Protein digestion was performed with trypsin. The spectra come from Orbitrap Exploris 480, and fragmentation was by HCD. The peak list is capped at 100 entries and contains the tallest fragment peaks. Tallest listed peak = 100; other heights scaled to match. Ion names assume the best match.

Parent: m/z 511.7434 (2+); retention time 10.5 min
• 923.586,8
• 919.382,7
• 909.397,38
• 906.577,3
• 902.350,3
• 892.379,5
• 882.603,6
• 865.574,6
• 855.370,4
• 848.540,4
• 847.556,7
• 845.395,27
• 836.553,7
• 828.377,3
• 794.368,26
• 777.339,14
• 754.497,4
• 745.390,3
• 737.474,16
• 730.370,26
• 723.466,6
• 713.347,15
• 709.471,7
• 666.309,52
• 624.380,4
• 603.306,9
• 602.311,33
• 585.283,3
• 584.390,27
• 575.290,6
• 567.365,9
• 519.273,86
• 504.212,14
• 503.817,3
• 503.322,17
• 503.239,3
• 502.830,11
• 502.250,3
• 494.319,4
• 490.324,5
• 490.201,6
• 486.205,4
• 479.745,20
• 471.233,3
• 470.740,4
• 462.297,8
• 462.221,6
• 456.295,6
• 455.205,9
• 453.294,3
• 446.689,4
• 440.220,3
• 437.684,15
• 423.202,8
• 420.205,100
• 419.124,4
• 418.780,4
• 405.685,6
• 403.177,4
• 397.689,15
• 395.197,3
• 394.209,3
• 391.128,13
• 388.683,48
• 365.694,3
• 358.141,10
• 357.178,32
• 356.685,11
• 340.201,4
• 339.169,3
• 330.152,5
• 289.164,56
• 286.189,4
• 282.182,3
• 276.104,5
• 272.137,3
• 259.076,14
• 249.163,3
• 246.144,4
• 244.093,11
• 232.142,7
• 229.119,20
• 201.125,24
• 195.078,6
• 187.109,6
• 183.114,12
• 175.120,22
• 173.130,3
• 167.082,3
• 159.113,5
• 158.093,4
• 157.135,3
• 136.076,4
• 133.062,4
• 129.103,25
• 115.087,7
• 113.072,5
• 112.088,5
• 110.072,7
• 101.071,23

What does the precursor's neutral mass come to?
1021.472 Da, where the mass equals 2 times (m/z − 1.00728).

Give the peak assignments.
mz,ion
175.12,y1 +R
232.14,y2 +G
289.16,y3 +G
420.21,y4 +M
519.27,y5 +V
666.31,y6 +M[Oxidation]
794.37,y7 +Q
397.69,y7^2
909.40,y8 +D
455.21,y8^2
229.12,b2 +LD
357.18,b3 +Q
504.21,b4 +M[Oxidation]
158.09,y1-NH3
272.14,y3-NH3
403.18,y4-NH3
502.25,y5-NH3
602.31,y6-CH4SO
730.37,y7-CH4SO
777.34,y7-NH3
845.40,y8-CH4SO
423.20,y8-CH4SO^2
446.69,y8-NH3^2
339.17,b3-H2O
486.21,b4-H2O
201.13,a2
479.75,prec-CH4SO^2
244.09,internal DQ
276.10,internal QM[Oxidation]
391.13,internal DQM[Oxidation]
490.20,internal DQM[Oxidation]V
101.07,imm(Q)
112.09,imm(R-NH3)

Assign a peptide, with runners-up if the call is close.
LDQM[Oxidation]VMGGR
Match probability: 0.99

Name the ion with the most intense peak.
The ion at m/z 420.205 is y4, corresponding to the last 4 residues (MGGR), charge 1+.

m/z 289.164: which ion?
The peak at m/z 289.164 comes from y3, that is, the last 3 residues (GGR), charge 1+.

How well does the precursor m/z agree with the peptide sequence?
Theory gives m/z 511.7415; the error is then +3.7 ppm.